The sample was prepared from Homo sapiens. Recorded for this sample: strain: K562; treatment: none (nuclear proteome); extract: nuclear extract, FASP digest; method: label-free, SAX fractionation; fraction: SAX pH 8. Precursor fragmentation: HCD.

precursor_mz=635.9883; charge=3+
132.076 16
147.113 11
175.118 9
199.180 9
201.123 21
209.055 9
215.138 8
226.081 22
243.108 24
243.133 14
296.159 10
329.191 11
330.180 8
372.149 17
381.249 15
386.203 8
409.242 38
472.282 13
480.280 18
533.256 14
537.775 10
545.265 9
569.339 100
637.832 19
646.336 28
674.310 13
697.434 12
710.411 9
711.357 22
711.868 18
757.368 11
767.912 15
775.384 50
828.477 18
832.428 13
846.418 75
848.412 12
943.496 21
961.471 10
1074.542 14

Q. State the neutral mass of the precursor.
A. By the relation M = (m/z − 1.00728) × 3, M is 1904.943 Da.

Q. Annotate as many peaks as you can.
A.
y1	175.118
y4	472.282
y5	569.339
y6	697.434
y7	828.477
y8	943.496
y9	1074.542
y9 2+	537.775
y11 2+	637.832
y12 2+	711.357
y13 2+	767.912
b2	243.108
b3	372.149
b7	832.428
b2-NH3	226.081
b13-H2O 2+	757.368
SL internal	201.123
EL-CO internal	215.138
EL internal	243.133

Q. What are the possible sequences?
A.
* NQELFSLMDMKPPISR, 0.99

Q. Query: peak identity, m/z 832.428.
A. The ion b7 gives the peak at m/z 832.428; it corresponds to the first 7 residues (NQELFSL), charge 1+.

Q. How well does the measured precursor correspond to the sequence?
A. Error in ppm: -3.0 (calculated m/z 635.9902).

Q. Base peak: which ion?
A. The peak at m/z 569.339 belongs to y5, i.e. the last 5 residues (PPISR), charge 1+.

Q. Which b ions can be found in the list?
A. b2, b3 and b7.